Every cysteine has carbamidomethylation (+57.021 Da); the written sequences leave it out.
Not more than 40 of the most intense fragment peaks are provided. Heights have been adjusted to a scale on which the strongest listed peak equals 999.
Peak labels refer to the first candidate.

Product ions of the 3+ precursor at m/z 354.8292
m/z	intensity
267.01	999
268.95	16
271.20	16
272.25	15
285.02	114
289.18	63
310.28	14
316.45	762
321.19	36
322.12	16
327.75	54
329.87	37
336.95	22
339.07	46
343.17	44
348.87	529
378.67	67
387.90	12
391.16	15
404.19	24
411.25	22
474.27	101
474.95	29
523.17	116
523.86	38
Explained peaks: 289.18 = y2, 404.19 = y3, 327.75 = y5++, 411.25 = y6++, 523.17 = y4-H2O, 348.87 = parent-H2O+++
Sequences that fit:
- QLS[Phospho]IHDNR (very high, 99%)
Observed mass: 1061.466 Da

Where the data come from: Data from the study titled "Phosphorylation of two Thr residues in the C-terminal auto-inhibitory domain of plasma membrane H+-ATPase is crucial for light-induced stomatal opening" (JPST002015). The sample is from Arabidopsis thaliana. Conditions of this sample: material: guard cell protoplasts; extract: phosphopeptides (HAMMOC enrichment). The digest was prepared with trypsin. The spectra were recorded on LTQ Orbitrap. The fragment scans are low resolution (about ±0.5 m/z).